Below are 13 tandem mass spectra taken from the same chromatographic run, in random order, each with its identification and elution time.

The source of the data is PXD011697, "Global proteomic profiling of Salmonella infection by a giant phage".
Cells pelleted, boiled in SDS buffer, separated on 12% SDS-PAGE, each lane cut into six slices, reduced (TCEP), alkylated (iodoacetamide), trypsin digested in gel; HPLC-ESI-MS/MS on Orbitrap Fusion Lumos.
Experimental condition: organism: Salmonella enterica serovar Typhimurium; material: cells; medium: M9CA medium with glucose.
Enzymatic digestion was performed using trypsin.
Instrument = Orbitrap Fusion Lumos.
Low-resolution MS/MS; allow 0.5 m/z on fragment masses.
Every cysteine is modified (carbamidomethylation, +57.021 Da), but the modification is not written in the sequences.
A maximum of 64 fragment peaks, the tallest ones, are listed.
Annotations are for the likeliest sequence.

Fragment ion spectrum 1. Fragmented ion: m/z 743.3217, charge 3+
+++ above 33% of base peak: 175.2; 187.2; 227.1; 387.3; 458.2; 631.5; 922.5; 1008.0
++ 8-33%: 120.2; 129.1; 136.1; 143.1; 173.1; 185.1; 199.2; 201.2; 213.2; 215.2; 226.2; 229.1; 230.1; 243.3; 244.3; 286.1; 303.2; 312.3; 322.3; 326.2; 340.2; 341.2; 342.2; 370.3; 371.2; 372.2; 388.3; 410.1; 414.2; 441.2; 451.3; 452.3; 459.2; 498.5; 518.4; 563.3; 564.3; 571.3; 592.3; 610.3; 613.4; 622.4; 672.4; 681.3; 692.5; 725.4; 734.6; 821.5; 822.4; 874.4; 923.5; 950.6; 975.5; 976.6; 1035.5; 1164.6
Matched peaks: y1 (175.2) | y3 (387.3) | y4 (458.2) | y5 (571.3) | y6 (672.4) | y7(2+) (372.2) | y8 (874.4) | y9 (975.5) | b3 (410.1) | b5 (610.3) | b6 (681.3) | y4-NH3 (441.2) | y7-H2O (725.4) | b5-H2O (592.3) | a1 (120.2) | y3+i (388.3) | y4+i (459.2) | y9+i (976.6)
Peptide call: M[Oxidation]DM[Oxidation]SLAEDAQETMATLAPDR
How sure: very high, 99%
tR = 84.0 min

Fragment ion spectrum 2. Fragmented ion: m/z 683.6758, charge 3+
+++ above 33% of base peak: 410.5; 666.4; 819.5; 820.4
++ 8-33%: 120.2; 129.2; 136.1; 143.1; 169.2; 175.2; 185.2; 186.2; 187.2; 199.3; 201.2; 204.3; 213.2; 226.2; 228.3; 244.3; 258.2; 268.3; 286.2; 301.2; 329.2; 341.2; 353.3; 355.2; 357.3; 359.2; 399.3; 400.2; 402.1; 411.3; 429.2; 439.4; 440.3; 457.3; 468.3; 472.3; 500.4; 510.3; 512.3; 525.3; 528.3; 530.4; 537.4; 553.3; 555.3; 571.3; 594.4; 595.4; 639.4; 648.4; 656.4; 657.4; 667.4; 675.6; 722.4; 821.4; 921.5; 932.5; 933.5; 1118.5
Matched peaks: y1 (175.2) | y4 (537.4) | y5 (594.4) | y6 (722.4) | y7 (819.5) | b2 (143.1) | b3 (258.2) | b4 (329.2) | b5 (400.2) | b6 (457.3) | b7 (528.3) | a4 (301.2) | a6 (429.2) | b10(2+) or y7(2+) (410.5) | b11 or y8 (932.5) | imm(F) (120.2)
Peptide call: AADAAGASGFINALPQGFNTR
How sure: very high, 99%
tR = 79.7 min

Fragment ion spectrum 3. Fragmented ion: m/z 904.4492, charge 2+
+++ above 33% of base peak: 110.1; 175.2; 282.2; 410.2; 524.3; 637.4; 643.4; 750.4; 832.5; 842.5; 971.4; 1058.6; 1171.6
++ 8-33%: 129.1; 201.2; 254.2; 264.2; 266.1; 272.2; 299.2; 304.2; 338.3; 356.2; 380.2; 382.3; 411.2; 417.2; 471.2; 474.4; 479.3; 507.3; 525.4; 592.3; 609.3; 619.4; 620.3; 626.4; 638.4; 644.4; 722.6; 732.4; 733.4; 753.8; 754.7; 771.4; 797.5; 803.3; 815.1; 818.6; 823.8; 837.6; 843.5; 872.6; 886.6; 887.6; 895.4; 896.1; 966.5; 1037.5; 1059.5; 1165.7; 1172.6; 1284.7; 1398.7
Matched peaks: y1 (175.2) | y2 (304.2) | y3 (417.2) | y5 (643.4) | y6 (771.4) | y7 (842.5) | y8 (971.4) | y9 (1058.6) | y10 (1171.6) | y11 (1284.7) | y12 (1398.7) | y14(2+) (832.5) | b3 (282.2) | b4 (410.2) | b5 (524.3) | b6 (637.4) | b7 (750.4) | b8 (837.6) | b9 (966.5) | b10 (1037.5) | b11 (1165.7) | y5-NH3 (626.4) | b3-H2O (264.2) | b5-NH3 (507.3) | b6-H2O (619.4) | b6-NH3 (620.3) | b7-H2O (732.4) | b7-NH3 (733.4) | a3 (254.2) | a4 (382.3) | a6 (609.3) | parent-H2O(2+) (895.4) | imm(H) (110.1) | b4+i (411.2) | b5+i (525.4) | b6+i (638.4) | y5+i (644.4) | y7+i (843.5) | y9+i (1059.5) | y10+i (1172.6)
Peptide call: SGHQNLLSEAQPELER
How sure: very high, 99%
tR = 54.8 min

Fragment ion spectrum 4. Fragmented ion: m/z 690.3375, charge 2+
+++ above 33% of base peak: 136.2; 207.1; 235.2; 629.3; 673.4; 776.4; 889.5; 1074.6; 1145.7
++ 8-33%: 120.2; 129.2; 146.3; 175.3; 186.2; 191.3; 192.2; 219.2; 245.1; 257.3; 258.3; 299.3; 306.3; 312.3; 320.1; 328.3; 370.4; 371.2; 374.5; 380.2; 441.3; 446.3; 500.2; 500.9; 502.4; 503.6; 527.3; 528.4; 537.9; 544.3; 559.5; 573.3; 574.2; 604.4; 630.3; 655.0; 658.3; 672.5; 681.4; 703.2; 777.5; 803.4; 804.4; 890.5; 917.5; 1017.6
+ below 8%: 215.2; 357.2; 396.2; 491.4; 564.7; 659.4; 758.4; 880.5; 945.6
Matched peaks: y1 (175.3) | y2 (312.3) | y3 (441.3) | y4 (528.4) | y5 (629.3) | y6 (776.4) | y7 (889.5) | y8 (1017.6) | y9 (1074.6) | y9(2+) (537.9) | y10 (1145.7) | y10(2+) (573.3) | y11(2+) (655.0) | b2 (235.2) | b3 (306.3) | b5 (491.4) | b6 (604.4) | y6-H2O (758.4) | a2 (207.1) | parent-H2O(2+) (681.4) | imm(F) (120.2) | imm(Y) (136.2) | y5+i (630.3) | y6+i (777.5) | y7+i (890.5)
Peptide call: AYAGQLFTSEHR
How sure: very high, 99%
tR = 42.6 min

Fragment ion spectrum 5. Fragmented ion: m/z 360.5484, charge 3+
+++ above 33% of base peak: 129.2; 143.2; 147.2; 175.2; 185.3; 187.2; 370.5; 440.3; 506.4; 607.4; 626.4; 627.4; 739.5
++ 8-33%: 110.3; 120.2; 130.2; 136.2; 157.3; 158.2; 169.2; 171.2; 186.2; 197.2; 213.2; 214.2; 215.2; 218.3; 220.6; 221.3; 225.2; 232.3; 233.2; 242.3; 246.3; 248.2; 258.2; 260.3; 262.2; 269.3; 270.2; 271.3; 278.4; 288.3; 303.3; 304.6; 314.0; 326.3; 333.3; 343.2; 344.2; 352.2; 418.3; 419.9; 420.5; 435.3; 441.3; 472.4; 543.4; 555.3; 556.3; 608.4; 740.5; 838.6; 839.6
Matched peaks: y1 (175.2) | y2 (303.3) | y3 (440.3) | y4 (555.3) | y4(2+) (278.4) | y5 (626.4) | y5(2+) (314.0) | y6 (739.5) | y6(2+) (370.5) | y7 (838.6) | y7(2+) (419.9) | b2 (129.2) | b3 (242.3) | imm(H) (110.3) | y3+i (441.3)
Peptide call: AGIVLADHKR
How sure: very high, 99%
tR = 34.5 min

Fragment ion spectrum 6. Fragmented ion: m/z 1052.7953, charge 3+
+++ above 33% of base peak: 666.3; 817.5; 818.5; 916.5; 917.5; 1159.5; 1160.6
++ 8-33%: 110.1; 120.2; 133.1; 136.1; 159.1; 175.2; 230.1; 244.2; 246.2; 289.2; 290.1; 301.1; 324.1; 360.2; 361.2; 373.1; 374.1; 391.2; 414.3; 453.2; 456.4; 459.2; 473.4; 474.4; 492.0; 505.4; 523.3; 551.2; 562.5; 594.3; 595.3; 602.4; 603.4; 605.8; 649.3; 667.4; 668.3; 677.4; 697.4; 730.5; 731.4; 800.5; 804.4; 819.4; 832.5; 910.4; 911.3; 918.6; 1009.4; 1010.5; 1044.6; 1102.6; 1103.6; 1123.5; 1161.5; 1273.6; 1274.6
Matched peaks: y1 (175.2) | y2 (246.2) | y4 (473.4) | y5 (602.4) | y6 (730.5) | y7 (817.5) | y8 (916.5) | y9 (1102.6) | y10 (1159.5) | b2 (230.1) | b3 (301.1) | b4 (414.3) | b6 (666.3) | b8 (910.4) | b9 (1009.4) | b9(2+) (505.4) | b10 (1123.5) | b10(2+) (562.5) | b11(2+) (605.8) | y4-NH3 (456.4) | a5 (523.3) | b6-NH3 or b12(2+) (649.3) | imm(H) (110.1) | imm(F) (120.2) | imm(Y) (136.1) | imm(W) (159.1) | y4+i (474.4) | y5+i (603.4) | b6+i (667.4) | b8+i (911.3)
Peptide call: NDALHDPM[Oxidation]VNSSYCETFGWVSQENLAR
How sure: very high, 99%
tR = 80.4 min

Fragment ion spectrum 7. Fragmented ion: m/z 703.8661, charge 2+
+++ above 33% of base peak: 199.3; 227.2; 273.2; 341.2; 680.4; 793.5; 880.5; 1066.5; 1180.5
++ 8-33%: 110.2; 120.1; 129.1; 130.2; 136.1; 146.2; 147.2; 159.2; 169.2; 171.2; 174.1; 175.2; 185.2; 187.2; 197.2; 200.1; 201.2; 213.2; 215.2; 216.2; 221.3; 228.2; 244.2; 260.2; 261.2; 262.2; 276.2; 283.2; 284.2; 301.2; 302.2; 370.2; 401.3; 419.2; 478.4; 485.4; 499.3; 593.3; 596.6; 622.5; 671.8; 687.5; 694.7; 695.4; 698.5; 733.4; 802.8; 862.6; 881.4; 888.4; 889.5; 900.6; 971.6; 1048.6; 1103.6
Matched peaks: y1 (175.2) | y2 (276.2) | y4 (478.4) | y5 (593.3) | y6 (680.4) | y7 (793.5) | y8 (880.5) | y9 (1066.5) | y10 (1180.5) | b2 (227.2) | b3 (341.2) | a2 (199.3) | a4 (499.3) | a10 (1103.6) | imm(W) (159.2) | y8+i (881.4)
Peptide call: LINWSLSDTTTR
How sure: very high, 99%
tR = 68.2 min

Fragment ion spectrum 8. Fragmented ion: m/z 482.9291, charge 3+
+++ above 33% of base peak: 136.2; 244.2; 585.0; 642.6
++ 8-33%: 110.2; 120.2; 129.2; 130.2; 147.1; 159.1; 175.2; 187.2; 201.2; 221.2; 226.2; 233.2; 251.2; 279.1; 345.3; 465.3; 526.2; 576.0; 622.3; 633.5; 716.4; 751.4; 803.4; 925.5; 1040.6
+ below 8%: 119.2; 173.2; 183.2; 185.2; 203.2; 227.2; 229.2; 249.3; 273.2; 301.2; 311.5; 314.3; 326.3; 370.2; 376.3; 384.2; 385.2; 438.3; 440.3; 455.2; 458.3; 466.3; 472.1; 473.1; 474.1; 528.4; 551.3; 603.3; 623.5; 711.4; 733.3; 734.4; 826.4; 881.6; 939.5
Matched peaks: y1 (147.1) | y2 (244.2) | y3 (345.3) | y3(2+) (173.2) | y4 (458.3) | y9(2+) (528.4) | y10(2+) (585.0) | y11(2+) (642.6) | b2 (279.1) | b7 (803.4) | y1-H2O (129.2) | y2-H2O (226.2) | y4-H2O (440.3) | y10-H2O(2+) (576.0) | y11-H2O(2+) (633.5) | a2 (251.2) | imm(Y) (136.2) | imm(W) (159.1)
Peptide call: YDLRPSAWITPK
How sure: very high, 99%
tR = 65.5 min

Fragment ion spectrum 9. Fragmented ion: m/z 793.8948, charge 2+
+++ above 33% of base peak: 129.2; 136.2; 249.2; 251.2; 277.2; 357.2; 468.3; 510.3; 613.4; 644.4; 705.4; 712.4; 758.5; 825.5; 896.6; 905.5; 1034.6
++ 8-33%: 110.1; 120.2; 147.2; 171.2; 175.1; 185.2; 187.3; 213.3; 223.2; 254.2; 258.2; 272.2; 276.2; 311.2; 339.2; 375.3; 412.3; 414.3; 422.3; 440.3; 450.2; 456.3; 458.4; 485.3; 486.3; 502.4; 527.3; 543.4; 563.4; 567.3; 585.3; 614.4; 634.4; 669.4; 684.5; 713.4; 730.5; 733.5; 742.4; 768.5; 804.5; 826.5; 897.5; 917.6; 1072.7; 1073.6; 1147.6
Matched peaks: y1 (175.1) | y4 (456.3) | y5 (543.4) | y6 (644.4) | y7 (758.5) | y8 (905.5) | y9 (1034.6) | y10 (1147.6) | b2 (277.2) | b3 (440.3) | b3-H2O (422.3) | a2 (249.2) | a3 (412.3) | imm(F) (120.2) | imm(Y) (136.2)
Peptide call: EFYLEFNTSPAIR
How sure: very high, 99%
tR = 80.8 min

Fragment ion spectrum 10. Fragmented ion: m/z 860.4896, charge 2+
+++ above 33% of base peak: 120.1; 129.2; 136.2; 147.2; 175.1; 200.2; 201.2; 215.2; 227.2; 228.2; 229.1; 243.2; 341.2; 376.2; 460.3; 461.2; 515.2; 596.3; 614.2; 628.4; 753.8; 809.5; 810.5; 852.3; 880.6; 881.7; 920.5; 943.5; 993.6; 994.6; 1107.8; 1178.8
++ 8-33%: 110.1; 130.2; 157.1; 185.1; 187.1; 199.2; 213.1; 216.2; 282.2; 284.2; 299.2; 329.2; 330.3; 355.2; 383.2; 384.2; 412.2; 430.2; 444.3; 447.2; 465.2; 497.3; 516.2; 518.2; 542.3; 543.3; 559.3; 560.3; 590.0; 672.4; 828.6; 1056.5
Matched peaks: y1 (147.2) | y4 (460.3) | y5 (559.3) | y6 (672.4) | y7 (809.5) | y8 (880.6) | y9 (993.6) | y9(2+) (497.3) | y15(2+) (753.8) | b2 (215.2) | b5 (430.2) | b6 (543.3) | b7 (614.2) | y2-H2O (200.2) | y3-NH3 (329.2) | y5-NH3 (542.3) | b4-H2O (355.2) | b5-H2O (412.2) | b7-H2O (596.3) | a2 (187.1) | imm(H) (110.1)
Peptide call: VDTGGLALLAHLVNQAK
How sure: very high, 99%
tR = 93.6 min

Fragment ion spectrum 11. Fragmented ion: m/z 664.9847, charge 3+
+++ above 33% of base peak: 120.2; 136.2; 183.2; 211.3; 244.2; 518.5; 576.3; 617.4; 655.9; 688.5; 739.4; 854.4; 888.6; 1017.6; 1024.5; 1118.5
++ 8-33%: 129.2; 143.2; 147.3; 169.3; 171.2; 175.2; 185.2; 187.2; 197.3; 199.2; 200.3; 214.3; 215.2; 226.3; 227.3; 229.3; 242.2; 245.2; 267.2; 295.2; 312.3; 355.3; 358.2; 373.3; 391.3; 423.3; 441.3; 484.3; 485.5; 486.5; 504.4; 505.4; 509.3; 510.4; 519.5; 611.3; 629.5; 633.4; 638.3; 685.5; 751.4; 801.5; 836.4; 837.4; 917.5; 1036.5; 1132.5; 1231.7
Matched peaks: y1 (147.3) | y2 (244.2) | y3 (391.3) | y4 (505.4) | y5 (576.3) | y6 (739.4) | y7 (854.4) | y8(2+) (484.3) | y9 (1024.5) | b2 (295.2) | b4 (509.3) | b5 (638.3) | b6 (751.4) | y3-H2O (373.3) | y7-H2O (836.4) | y7-NH3 (837.4) | a2 (267.2) | imm(F) (120.2) | imm(Y) (136.2)
Peptide call: MYVDEIFAGLDYANFPK
How sure: very high, 99%
tR = 102.8 min

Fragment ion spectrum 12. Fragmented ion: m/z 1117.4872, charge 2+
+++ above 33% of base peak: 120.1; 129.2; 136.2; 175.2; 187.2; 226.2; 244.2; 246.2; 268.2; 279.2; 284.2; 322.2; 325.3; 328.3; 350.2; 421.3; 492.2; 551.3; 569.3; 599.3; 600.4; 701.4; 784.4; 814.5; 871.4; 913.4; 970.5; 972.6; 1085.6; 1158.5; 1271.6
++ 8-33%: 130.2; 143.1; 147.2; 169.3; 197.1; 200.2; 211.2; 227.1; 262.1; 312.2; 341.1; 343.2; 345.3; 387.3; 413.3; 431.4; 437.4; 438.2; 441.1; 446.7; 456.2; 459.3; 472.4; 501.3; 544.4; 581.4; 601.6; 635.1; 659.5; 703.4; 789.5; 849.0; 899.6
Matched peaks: y1 (175.2) | y3 (437.4) | y6 (784.4) | y8 (970.5) | y10 (1158.5) | y11 (1271.6) | b2 (279.2) | b3 (350.2) | b4 (421.3) | b5 (492.2) | b2-NH3 (262.1) | y2 or a3 (322.2) | imm(F) (120.1) | imm(Y) (136.2)
Peptide call: DYAAAQTIEIGMADMSEDFR
How sure: very high, 99%
tR = 102.5 min

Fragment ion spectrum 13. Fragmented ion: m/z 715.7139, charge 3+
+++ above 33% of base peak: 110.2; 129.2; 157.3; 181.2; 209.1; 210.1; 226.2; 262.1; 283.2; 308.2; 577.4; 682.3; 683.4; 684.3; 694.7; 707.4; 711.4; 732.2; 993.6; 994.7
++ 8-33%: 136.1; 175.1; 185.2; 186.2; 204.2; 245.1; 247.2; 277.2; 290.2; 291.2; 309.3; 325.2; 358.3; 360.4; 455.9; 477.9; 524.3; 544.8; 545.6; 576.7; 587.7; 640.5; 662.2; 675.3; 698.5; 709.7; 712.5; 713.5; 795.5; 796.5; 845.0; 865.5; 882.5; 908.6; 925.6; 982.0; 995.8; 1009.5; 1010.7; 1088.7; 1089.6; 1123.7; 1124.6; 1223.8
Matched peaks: y1 (175.1) | y2 (262.1) | y6 (682.3) | y7 (795.5) | y8 (908.6) | y10(2+) (576.7) | b6 (711.4) | b8 (865.5) | b9 (993.6) | b13(2+) (732.2) | y2-NH3 (245.1) | a1 (129.2) | a2 (226.2) | b6+i (712.5)
Peptide call: RPLLCAPGKPM[Oxidation]LLGFSESR
How sure: very high, 99%
tR = 66.7 min